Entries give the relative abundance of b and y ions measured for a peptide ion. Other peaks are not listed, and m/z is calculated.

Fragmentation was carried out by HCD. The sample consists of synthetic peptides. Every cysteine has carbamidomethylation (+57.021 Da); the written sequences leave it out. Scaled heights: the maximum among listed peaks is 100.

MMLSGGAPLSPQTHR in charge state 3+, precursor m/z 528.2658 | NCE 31
* 175.119: 56% y1
* 207.116: 3% y3(2+)
* 263.088: 65% b2
* 271.146: 8% y4(2+)
* 312.178: 7% y2
* 319.672: 26% y5(2+)
* 363.188: 30% y6(2+)
* 376.172: 12% b3
* 413.226: 10% y3
* 419.730: 3% y7(2+)
* 468.257: 100% y8(2+)
* 503.775: 11% y9(2+)
* 520.226: 1% b5
* 532.286: 14% y10(2+)
* 560.797: 10% y11(2+)
* 577.247: 4% b6
* 604.313: 17% y12(2+)
* 638.337: 82% y5
* 648.284: 14% b7
* 660.855: 15% y13(2+)
* 725.369: 54% y6
* 726.375: 14% y14(2+)
* 745.337: 3% b8
* 838.453: 15% y7
* 935.506: 71% y8
* 1006.543: 1% y9
* 1207.618: 3% y12

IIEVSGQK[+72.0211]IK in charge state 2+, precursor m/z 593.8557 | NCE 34
* 147.113: 11% y1
* 227.175: 45% b2
* 260.197: 5% y2
* 356.218: 21% b3
* 366.716: 2% y6(2+)
* 455.286: 2% b4
* 460.313: 18% y3
* 542.318: 1% b5
* 588.372: 4% y4
* 645.393: 22% y5
* 732.425: 65% y6
* 831.493: 46% y7
* 927.515: 1% b8
* 960.536: 100% y8
* 1073.620: 14% y9

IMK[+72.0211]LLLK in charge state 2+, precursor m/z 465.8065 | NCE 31
* 147.113: 28% y1
* 245.132: 7% b2
* 260.197: 15% y2
* 279.670: 1% b4(2+)
* 343.744: 2% y5(2+)
* 373.281: 17% y3
* 409.264: 9% y6(2+)
* 445.248: 26% b3
* 486.365: 12% y4
* 558.332: 16% b4
* 671.416: 6% b5
* 686.481: 82% y5
* 784.500: 2% b6
* 817.522: 100% y6

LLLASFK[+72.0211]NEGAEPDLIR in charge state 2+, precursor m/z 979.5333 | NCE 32
* 175.119: 37% y1
* 227.175: 100% b2
* 288.203: 27% y2
* 340.259: 31% b3
* 401.287: 26% y3
* 411.297: 8% b4
* 498.329: 9% b5
* 613.367: 87% y5
* 657.338: 15% y11(2+)
* 742.409: 26% y6
* 813.446: 10% y7
* 845.513: 15% b7
* 870.468: 89% y8
* 999.511: 22% y9
* 1088.599: 5% b9
* 1113.553: 54% y10
* 1313.670: 31% y11
* 1345.700: 5% b12
* 1460.738: 18% y12
* 1547.770: 61% y13
* 1618.807: 23% y14

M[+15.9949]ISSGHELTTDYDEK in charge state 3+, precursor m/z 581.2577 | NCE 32
* 147.113: 79% y1
* 196.095: 1% y3(2+)
* 261.127: 29% b2
* 276.155: 53% y2
* 335.140: 5% y5(2+)
* 348.159: 30% b3
* 379.661: 19% b7(2+)
* 385.664: 2% y6(2+)
* 391.182: 20% y3
* 436.188: 16% y7(2+)
* 492.212: 4% b5
* 554.246: 61% y4
* 625.780: 6% y10(2+)
* 629.271: 4% b6
* 654.291: 10% y11(2+)
* 669.273: 9% y5
* 676.295: 7% b12(2+)
* 697.807: 5% y12(2+)
* 733.809: 18% b13(2+)
* 741.323: 100% y13(2+)
* 758.314: 4% b7
* 770.320: 41% y6
* 797.865: 18% y14(2+)
* 871.368: 59% y7
* 984.452: 34% y8
* 1113.495: 19% y9
* 1188.520: 1% b11
* 1307.575: 2% y11
* 1394.607: 2% y12

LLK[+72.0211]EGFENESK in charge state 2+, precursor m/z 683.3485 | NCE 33
* 147.113: 8% y1
* 227.175: 16% b2
* 234.145: 19% y2
* 363.187: 7% y3
* 427.292: 31% b3
* 477.230: 24% y4
* 556.334: 3% b4
* 570.264: 19% y9(2+)
* 606.273: 17% y5
* 613.356: 1% b5
* 626.806: 6% y10(2+)
* 753.341: 13% y6
* 810.363: 100% y7
* 939.405: 95% y8
* 1132.552: 2% b9
* 1139.521: 78% y9
* 1252.606: 10% y10